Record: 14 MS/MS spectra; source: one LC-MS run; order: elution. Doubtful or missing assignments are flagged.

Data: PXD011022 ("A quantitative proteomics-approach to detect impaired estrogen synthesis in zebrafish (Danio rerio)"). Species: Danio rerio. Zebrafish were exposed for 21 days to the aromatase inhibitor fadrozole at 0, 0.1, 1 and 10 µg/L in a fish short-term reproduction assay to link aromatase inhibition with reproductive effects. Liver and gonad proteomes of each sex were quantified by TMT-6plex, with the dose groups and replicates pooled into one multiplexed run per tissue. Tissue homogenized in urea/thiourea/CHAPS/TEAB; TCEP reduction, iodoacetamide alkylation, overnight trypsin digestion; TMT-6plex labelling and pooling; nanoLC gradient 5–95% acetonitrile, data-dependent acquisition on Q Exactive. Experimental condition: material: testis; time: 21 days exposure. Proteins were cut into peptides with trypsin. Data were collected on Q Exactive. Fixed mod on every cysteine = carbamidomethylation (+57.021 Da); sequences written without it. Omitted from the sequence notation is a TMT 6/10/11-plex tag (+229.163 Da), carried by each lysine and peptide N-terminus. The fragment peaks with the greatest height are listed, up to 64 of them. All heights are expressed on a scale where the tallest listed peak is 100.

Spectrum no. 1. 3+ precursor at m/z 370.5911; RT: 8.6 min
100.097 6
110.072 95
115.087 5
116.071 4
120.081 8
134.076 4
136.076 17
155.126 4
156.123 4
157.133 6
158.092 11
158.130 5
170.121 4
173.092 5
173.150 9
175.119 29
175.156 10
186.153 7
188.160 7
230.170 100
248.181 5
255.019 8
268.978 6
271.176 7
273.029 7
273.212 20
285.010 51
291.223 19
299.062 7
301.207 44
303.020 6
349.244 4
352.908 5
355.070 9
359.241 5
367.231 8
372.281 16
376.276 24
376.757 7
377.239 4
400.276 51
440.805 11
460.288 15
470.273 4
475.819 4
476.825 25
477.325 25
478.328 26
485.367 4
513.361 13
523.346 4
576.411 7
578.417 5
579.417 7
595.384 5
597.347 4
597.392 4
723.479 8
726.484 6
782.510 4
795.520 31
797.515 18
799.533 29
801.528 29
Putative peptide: unknown
Observed mass: 1108.751 Da

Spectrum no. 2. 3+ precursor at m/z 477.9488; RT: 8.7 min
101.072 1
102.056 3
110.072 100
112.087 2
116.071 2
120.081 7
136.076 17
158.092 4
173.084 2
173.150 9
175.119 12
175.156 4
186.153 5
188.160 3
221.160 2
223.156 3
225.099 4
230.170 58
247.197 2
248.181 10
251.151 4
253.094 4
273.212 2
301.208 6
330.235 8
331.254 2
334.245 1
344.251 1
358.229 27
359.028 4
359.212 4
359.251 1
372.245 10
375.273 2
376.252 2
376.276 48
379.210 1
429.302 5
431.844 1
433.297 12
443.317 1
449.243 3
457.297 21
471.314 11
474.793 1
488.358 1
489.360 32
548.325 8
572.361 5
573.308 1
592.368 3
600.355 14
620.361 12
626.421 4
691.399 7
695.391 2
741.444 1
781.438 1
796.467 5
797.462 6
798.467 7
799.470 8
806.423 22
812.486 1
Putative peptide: no reliable match
Observed mass: 1430.825 Da

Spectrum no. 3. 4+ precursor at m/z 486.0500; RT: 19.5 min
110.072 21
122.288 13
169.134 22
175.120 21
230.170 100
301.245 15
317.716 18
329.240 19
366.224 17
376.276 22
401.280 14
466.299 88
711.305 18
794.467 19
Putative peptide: no reliable match
Observed mass: 1940.171 Da

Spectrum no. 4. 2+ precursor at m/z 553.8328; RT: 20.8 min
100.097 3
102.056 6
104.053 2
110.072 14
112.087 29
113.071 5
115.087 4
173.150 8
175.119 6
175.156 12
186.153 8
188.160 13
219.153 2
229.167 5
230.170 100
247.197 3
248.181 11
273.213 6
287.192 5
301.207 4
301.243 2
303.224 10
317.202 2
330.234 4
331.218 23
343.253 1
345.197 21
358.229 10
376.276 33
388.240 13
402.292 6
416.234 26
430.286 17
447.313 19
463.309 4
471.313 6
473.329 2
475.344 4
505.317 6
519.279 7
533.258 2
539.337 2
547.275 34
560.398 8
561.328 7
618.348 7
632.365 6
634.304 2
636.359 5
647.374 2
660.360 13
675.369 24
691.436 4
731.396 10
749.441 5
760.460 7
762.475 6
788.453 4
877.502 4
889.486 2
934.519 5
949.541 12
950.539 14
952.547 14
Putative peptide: no peptide assigned
Observed mass: 1105.651 Da

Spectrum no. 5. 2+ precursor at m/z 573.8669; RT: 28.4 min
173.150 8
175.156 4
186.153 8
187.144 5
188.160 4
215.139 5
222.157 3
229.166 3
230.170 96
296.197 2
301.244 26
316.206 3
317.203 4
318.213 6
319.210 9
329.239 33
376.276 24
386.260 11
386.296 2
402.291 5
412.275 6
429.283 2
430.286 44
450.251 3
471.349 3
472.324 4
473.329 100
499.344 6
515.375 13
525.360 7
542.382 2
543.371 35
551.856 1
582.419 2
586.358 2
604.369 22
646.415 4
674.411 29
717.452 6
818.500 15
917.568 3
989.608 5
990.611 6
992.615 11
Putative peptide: no peptide assigned
Observed mass: 1145.719 Da

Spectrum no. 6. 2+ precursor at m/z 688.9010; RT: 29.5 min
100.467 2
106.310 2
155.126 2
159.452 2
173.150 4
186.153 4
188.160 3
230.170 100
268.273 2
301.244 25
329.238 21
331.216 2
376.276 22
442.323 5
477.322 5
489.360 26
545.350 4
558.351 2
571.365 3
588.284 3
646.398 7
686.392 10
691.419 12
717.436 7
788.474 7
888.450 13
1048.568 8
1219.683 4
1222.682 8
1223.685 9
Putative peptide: unassigned
Observed mass: 1375.787 Da

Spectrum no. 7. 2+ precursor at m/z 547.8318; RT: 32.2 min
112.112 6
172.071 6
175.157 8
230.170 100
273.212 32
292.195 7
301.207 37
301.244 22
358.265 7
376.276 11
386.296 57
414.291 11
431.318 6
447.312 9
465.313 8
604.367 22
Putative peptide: no peptide assigned
Observed mass: 1093.649 Da

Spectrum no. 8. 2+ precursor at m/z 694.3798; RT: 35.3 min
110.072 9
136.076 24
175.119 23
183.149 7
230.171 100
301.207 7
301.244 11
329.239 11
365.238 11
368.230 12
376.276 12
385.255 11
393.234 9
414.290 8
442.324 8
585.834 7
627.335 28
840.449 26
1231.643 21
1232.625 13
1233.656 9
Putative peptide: YYAVNYPLR, probability 0.85
Explained intensity: 66%
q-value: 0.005
Observed mass: 1386.745 Da
Stretches of unproven order: Y2-A3, V4-N5, P7-L8
Peak assignments:
110.072 9 unknown
136.076 24 Y immonium
175.119 23 y(1)
183.149 7 unknown
230.171 100 tag ion
301.207 7 unknown
301.244 11 unknown
329.239 11 unknown
365.238 11 a(1)
368.230 12 y(3)-17
376.276 12 unknown
385.255 11 y(3)
393.234 9 b(1)
414.290 8 unknown
442.324 8 unknown
585.834 7 unknown
627.335 28 b(3)
840.449 26 b(5)
1231.643 21 unknown
1232.625 13 unknown
1233.656 9 unknown

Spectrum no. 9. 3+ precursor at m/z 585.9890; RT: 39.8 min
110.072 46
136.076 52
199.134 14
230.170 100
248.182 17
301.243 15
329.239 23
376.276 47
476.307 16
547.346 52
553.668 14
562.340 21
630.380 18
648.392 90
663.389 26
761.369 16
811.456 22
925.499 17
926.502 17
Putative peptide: unidentified
Observed mass: 1754.945 Da

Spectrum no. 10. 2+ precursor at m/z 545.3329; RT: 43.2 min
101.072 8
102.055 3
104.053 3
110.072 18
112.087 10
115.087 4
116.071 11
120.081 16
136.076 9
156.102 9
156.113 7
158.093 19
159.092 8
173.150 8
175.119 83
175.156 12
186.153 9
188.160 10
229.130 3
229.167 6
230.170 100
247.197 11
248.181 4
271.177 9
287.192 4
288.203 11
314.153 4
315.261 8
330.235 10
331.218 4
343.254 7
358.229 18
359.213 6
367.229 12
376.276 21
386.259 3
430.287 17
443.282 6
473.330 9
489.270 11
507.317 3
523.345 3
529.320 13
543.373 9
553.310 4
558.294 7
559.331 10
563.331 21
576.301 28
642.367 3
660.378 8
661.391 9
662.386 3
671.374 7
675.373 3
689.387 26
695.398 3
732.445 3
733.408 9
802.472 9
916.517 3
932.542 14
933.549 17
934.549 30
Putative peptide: QMSLLLR, probability 0.85
Explained intensity: 48%
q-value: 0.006
Observed mass: 1088.651 Da
Stretches of unproven order: none
Peak assignments:
101.072 8 Q immonium
102.055 3 unknown
104.053 3 M immonium
110.072 18 unknown
112.087 10 R-17 immonium
115.087 4 unknown
116.071 11 unknown
120.081 16 unknown
136.076 9 unknown
156.102 9 unknown
156.113 7 unknown
158.093 19 y(1)-17
159.092 8 unknown
173.150 8 unknown
175.119 83 y(1)
175.156 12 unknown
186.153 9 unknown
188.160 10 unknown
229.130 3 unknown
229.167 6 unknown
230.170 100 tag ion
247.197 11 unknown
248.181 4 unknown
271.177 9 y(2)-17
287.192 4 unknown
288.203 11 y(2)
314.153 4 unknown
315.261 8 unknown
330.235 10 a(1)
331.218 4 unknown
343.254 7 unknown
358.229 18 b(1)
359.213 6 unknown
367.229 12 unknown
376.276 21 unknown
386.259 3 unknown
430.287 17 unknown
443.282 6 unknown
473.330 9 unknown
489.270 11 b(2)
507.317 3 unknown
523.345 3 unknown
529.320 13 unknown
543.373 9 unknown
553.310 4 unknown
558.294 7 b(3)-18
559.331 10 unknown
563.331 21 unknown
576.301 28 b(3)
642.367 3 unknown
660.378 8 unknown
661.391 9 a(4)
662.386 3 unknown
671.374 7 b(4)-18
675.373 3 unknown
689.387 26 b(4)
695.398 3 unknown
732.445 3 y(6)
733.408 9 unknown
802.472 9 b(5)
916.517 3 unknown
932.542 14 unknown
933.549 17 unknown
934.549 30 unknown

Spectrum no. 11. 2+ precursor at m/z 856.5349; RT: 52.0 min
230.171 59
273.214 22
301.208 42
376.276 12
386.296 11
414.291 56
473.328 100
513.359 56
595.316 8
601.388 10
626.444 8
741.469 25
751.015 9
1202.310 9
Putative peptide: unassigned
Observed mass: 1711.055 Da

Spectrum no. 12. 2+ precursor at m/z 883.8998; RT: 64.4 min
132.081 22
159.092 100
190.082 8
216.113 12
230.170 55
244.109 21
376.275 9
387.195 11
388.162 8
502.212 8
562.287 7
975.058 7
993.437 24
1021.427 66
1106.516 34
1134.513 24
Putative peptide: no reliable match
Observed mass: 1765.785 Da

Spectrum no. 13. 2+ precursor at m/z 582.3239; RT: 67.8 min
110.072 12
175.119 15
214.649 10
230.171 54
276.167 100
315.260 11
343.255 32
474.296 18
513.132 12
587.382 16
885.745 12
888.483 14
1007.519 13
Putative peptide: LMIWDTR, probability 0.85
Explained intensity: 81%
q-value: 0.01
Observed mass: 1162.633 Da
Stretches of unproven order: W4-D5
Peak assignments:
110.072 12 unknown
175.119 15 y(1)
214.649 10 unknown
230.171 54 tag ion
276.167 100 y(2)
315.260 11 a(1)
343.255 32 b(1)
474.296 18 b(2)
513.132 12 unknown
587.382 16 b(3)
885.745 12 unknown
888.483 14 b(5)
1007.519 13 unknown

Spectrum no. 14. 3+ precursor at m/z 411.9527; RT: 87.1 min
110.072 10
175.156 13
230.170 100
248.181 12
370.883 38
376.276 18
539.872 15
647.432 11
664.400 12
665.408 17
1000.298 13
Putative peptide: no peptide assigned
Observed mass: 1232.836 Da